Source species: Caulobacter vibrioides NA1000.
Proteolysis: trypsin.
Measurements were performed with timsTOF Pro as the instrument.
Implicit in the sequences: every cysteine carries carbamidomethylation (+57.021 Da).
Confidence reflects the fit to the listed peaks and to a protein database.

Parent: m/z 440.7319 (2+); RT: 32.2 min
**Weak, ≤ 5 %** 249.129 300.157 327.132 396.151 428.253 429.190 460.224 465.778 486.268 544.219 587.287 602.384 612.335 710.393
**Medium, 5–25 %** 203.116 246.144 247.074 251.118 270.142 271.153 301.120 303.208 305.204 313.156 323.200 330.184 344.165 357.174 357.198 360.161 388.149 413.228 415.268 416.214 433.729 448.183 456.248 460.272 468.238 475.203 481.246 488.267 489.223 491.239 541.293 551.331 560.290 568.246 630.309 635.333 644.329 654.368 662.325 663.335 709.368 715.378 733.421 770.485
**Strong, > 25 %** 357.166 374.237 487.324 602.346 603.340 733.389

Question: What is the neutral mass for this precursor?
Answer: The value is 879.449 Da, the product of (m/z − 1.00728) and 2.

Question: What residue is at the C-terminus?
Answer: Lysine, written K.

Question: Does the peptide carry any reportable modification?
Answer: No, nothing to report.

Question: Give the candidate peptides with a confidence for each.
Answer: FMDLAGVK (99%)

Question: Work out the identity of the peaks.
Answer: 247.074 int MD, 251.118 a2, 303.208 y3, 357.174 int DLAG, 374.237 y4, 487.324 y5, 489.223 b4-H2O, 602.346 y6, 715.378 y7-H2O, 733.389 y7

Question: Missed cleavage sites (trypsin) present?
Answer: Zero missed sites.

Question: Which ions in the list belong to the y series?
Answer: y3, y4, y5, y6 and y7.

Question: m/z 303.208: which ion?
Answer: m/z 303.208 corresponds to y3, i.e. the last 3 residues (GVK), charge 1+.

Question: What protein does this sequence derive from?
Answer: Anthranilate synthase component II/para-aminobenzoate synthase glutamine amidotransferase component II (CCNA_01974, A0A0H3C7W3), residues 184 to 191.